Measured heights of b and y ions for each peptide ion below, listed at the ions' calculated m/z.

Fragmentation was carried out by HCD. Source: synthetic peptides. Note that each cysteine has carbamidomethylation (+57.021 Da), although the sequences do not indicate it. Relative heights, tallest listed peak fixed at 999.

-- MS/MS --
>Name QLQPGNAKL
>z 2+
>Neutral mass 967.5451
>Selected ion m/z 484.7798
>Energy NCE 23
|Mass|abundance|Annotation|
|:-:|:-:|:-:|
|132.1019|40|y1|
|242.1499|140|b2|
|260.1969|40|y2|
|300.1792|70|y6++|
|331.2340|40|y3|
|364.2085|30|y7++|
|370.2085|130|b3|
|419.2325|20|b8++|
|467.2613|50|b4|
|502.2984|40|y5|
|599.3511|999|y6|
|727.4097|170|y7|
|840.4938|20|y8|

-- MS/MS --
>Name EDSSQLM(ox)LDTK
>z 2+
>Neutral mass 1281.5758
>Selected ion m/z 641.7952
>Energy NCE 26
|Mass|abundance|Annotation|
|:-:|:-:|:-:|
|147.1128|120|y1|
|245.0768|260|b2|
|248.1605|509|y2|
|332.1089|80|b3|
|363.1874|370|y3|
|419.1409|40|b4|
|432.7284|90|y7++|
|476.2715|509|y4|
|519.7604|120|y9++|
|547.1995|60|b5|
|577.2739|20|y10++|
|623.3069|859|y5|
|660.2835|50|b6|
|736.3909|999|y6|
|807.3189|40|b7|
|864.4495|360|y7|
|920.4030|20|b8|
|951.4816|300|y8|
|1035.4299|30|b9|
|1038.5135|370|y9|
|1136.4775|10|b10|
|1153.5405|40|y10|

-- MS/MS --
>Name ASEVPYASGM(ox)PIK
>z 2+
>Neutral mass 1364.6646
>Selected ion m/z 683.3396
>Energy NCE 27
|Mass|abundance|Annotation|
|:-:|:-:|:-:|
|159.0764|60|b2|
|288.1190|360|b3|
|357.2496|20|y3|
|387.1874|150|b4|
|490.2495|380|y9++|
|539.7837|50|y10++|
|561.3065|20|y5|
|648.3385|50|y6|
|719.3756|70|y7|
|882.4390|60|y8|
|979.4918|999|y9|
|1078.5602|30|y10|

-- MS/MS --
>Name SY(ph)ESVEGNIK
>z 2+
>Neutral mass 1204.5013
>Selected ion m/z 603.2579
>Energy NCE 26
|Mass|abundance|Annotation|
|:-:|:-:|:-:|
|147.1128|130|y1|
|260.1969|60|y2|
|331.0690|999|b2|
|374.2398|40|y3|
|431.2613|380|y4|
|460.1116|559|b3|
|547.1436|220|b4|
|559.7419|20|y9++|
|560.3038|679|y5|
|646.2120|60|b5|
|659.3723|290|y6|
|746.4043|819|y7|
|775.2546|70|b6|
|875.4469|969|y8|
|946.3190|40|b8|
|1059.4031|50|b9|
|1118.4766|60|y9|

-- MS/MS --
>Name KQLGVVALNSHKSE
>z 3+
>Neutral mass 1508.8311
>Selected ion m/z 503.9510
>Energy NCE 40
|Mass|abundance|Annotation|
|:-:|:-:|:-:|
|148.0604|169|y1|
|235.0925|130|y2|
|250.6268|52|y4++|
|257.1608|169|b2|
|294.1428|52|y5++|
|351.1643|91|y6++|
|363.1874|493|y3|
|370.2449|156|b3|
|407.7063|91|y7++|
|427.2664|246|b4|
|443.2249|78|y8++|
|492.7591|52|y9++|
|500.2463|337|y4|
|526.3348|999|b5|
|570.8040|26|y11++|
|587.2784|259|y5|
|625.4032|441|b6|
|696.4403|298|b7|
|701.3213|324|y6|
|809.5244|26|b8|
|814.4053|182|y7|
|885.4424|221|y8|
|984.5109|78|y9|
|1140.6007|26|y11|